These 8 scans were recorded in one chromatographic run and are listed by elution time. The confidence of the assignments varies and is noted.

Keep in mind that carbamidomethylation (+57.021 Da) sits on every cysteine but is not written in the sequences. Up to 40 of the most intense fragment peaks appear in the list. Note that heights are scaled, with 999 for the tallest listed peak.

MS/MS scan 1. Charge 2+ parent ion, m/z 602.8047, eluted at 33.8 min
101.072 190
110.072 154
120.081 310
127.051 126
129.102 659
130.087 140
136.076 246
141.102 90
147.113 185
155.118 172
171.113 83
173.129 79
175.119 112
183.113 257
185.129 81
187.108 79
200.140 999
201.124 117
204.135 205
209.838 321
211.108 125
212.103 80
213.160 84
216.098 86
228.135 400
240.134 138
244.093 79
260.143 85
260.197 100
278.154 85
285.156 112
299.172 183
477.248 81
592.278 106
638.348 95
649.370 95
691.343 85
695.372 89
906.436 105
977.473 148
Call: NLASQVDQAMK
Estimated confidence: confident, 99%
Monoisotopic mass: 1203.5918 Da | Explained intensity: 51% | Cleavage: one end was not made by the enzyme
Assigned peaks: 101.072 -> Imm-Q, 129.102 -> y1-H2O, 130.087 -> y1-NH3, 147.113 -> y1, 200.140 -> a2, 211.108 -> b2-NH3, 228.135 -> b2, 260.143 -> y2-H2O, 278.154 -> y2, 299.172 -> b3, 477.248 -> y4, 592.278 -> y5, 691.343 -> y6, 906.436 -> y8, 977.473 -> y9

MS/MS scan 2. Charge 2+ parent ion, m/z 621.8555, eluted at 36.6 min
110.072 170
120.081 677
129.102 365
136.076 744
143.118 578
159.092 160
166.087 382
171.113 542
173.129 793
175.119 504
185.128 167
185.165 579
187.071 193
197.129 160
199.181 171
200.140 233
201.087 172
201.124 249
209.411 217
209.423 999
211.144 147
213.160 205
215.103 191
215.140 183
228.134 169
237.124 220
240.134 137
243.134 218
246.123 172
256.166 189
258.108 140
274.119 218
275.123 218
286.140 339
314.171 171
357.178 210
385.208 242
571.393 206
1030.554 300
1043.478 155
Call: VLSENEGLILR
Estimated confidence: tentative, 45%
Assigned peaks: 175.119 -> y1, 185.165 -> a2, 213.160 -> b2, 571.393 -> y5, 1030.554 -> y9

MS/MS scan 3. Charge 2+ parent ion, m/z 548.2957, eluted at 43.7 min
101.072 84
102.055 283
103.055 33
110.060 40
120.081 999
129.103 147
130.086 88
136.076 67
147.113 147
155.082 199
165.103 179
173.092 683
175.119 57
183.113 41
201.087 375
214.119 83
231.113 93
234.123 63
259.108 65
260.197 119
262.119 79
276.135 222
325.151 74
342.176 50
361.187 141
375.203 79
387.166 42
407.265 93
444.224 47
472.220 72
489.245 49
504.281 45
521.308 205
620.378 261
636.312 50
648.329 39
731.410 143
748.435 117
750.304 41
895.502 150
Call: AEFQVNFLK
Estimated confidence: confident, 99%
Monoisotopic mass: 1094.5760 Da | Explained intensity: 80% | Cleavage: one end was not made by the enzyme
Assigned peaks: 101.072 -> Imm-Q, 102.055 -> Imm-E, 120.081 -> Imm-F, 129.103 -> y1-H2O, 130.086 -> y1-NH3, 147.113 -> y1, 173.092 -> a2, 201.087 -> b2, 214.119 -> internal VN, 234.123 -> internal NF-CO, 260.197 -> y2, 262.119 -> internal NF, 276.135 -> internal FQ, 342.176 -> internal QVN, 361.187 -> internal VNF, 375.203 -> internal FQV, 407.265 -> y3, 489.245 -> internal FQVN, 504.281 -> y4-NH3, 521.308 -> y4, 620.378 -> y5, 731.410 -> y6-NH3, 748.435 -> y6, 895.502 -> y7

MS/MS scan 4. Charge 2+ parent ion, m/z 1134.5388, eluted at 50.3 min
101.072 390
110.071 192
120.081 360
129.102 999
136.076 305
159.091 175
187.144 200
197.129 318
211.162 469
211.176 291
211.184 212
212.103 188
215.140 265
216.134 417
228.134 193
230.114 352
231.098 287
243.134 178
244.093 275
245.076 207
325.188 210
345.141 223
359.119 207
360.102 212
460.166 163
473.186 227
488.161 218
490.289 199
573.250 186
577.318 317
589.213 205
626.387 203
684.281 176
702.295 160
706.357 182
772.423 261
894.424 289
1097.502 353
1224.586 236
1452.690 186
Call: ITQDDEIDLSELGMESKTEL at M+2
Estimated confidence: fairly confident, 90%
Monoisotopic mass: 2265.0570 Da | Explained intensity: 40%
Assigned peaks: 101.072 -> Imm-Q, 187.144 -> a2, 197.129 -> b2-H2O, 215.140 -> b2, 243.134 -> y2-H2O, 325.188 -> b3-H2O, 345.141 -> internal TQD, 359.119 -> internal QDD, 360.102 -> internal DDE, 460.166 -> internal TQDD, 473.186 -> internal DDEI, 488.161 -> internal QDDE, 490.289 -> y4, 573.250 -> b5, 577.318 -> y5, 684.281 -> b6-H2O, 702.295 -> b6, 706.357 -> y6, 894.424 -> y8

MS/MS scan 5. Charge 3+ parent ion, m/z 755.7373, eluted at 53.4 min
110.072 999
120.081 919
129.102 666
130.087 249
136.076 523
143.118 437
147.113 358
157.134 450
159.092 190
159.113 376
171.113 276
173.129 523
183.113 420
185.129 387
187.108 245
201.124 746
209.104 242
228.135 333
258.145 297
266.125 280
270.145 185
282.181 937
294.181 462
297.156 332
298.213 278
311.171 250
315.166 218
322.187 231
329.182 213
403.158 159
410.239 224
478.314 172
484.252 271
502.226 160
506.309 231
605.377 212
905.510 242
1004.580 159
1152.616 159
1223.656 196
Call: ISVAGISSNNVAYLAHAIHQVT
Estimated confidence: tentative, 60%
Assigned peaks: 110.072 -> Imm-H, 136.076 -> Imm-Y, 173.129 -> a2, 183.113 -> b2-H2O, 201.124 -> b2, 228.135 -> internal VAG, 258.145 -> internal SVA, 282.181 -> b3-H2O, 315.166 -> internal SVAG, 322.187 -> internal LAH, 329.182 -> y3-H2O, 403.158 -> internal SSNN, 410.239 -> b5-H2O, 484.252 -> y4, 1152.616 -> y10, 1223.656 -> y11

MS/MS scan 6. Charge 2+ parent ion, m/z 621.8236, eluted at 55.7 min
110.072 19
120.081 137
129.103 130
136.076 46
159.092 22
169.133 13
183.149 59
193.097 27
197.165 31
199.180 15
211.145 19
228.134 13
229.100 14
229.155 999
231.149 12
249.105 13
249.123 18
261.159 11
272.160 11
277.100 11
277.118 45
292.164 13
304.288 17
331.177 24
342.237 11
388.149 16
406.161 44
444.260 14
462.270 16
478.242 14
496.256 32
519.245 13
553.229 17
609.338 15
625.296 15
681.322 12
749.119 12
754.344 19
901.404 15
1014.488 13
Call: GYKFEEFLPI
Estimated confidence: confident, 99%
Monoisotopic mass: 1241.6332 Da | Explained intensity: 77% | Cleavage: one end was not made by the enzyme
Assigned peaks: 120.081 -> Imm-F, 136.076 -> Imm-Y, 193.097 -> a2, 211.145 -> y2-H2O, 229.155 -> y2, 249.123 -> internal FE-CO, 261.159 -> internal FL, 277.118 -> internal FE, 292.164 -> internal YK, 331.177 -> b3-H2O, 342.237 -> y3, 388.149 -> internal FEE-H2O, 406.161 -> internal FEE, 478.242 -> b4-H2O, 496.256 -> b4, 519.245 -> internal EEFL, 553.229 -> internal FEEF, 625.296 -> b5, 754.344 -> b6, 901.404 -> b7, 1014.488 -> b8

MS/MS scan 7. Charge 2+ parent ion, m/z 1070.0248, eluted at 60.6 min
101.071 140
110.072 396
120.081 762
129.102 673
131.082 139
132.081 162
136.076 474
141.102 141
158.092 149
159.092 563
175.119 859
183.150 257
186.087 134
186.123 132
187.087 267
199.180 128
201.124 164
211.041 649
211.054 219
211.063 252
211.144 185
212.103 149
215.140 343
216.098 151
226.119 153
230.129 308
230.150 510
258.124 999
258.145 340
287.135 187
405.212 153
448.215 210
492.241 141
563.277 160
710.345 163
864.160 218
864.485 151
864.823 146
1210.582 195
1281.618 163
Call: AWITNAAEAGACVLFATTDR at M+1
Estimated confidence: fairly confident, 85%
Monoisotopic mass: 2137.0262 Da | Explained intensity: 40%
Assigned peaks: 120.081 -> Imm-F, 158.092 -> y1-NH3, 159.092 -> Imm-W, 175.119 -> y1, 230.129 -> a2, 258.124 -> b2, 287.135 -> internal TNA, 492.241 -> y4, 563.277 -> y5, 710.345 -> y6, 1210.582 -> y11, 1281.618 -> y12

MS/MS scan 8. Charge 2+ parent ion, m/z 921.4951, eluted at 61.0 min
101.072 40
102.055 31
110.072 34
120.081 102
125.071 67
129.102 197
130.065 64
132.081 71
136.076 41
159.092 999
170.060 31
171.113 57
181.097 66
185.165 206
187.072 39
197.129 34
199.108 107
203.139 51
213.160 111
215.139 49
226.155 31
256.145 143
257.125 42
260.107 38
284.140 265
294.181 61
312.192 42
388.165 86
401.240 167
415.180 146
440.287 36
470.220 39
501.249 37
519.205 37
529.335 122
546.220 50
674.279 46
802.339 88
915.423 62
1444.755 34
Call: VIWPWMMQQIKPTLA
Estimated confidence: leaning, 65%
Assigned peaks: 101.072 -> Imm-Q, 159.092 -> Imm-W, 171.113 -> internal PT-CO, 181.097 -> internal PT-H2O, 185.165 -> a2, 197.129 -> internal TL-H2O, 199.108 -> internal PT, 203.139 -> y2, 213.160 -> b2, 215.139 -> internal TL, 226.155 -> internal KP, 256.145 -> internal WP-CO, 257.125 -> internal QQ, 260.107 -> internal MQ, 284.140 -> internal WP, 294.181 -> internal PTL-H2O, 312.192 -> internal PTL, 388.165 -> internal MQQ, 401.240 -> y4, 415.180 -> internal PWM, 440.287 -> internal IKPT, 470.220 -> internal WPW, 501.249 -> internal MQQI, 519.205 -> internal MMQQ, 529.335 -> y5, 546.220 -> internal PWMM, 674.279 -> internal PWMMQ, 802.339 -> internal PWMMQQ

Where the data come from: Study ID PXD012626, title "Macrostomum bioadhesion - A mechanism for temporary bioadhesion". The sample was taken from Macrostomum lignano. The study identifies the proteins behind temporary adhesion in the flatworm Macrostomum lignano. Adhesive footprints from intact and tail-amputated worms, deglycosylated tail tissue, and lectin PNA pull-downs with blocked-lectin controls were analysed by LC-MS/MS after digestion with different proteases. The digestion used trypsin. How were the spectra acquired? On Q Exactive, using HCD.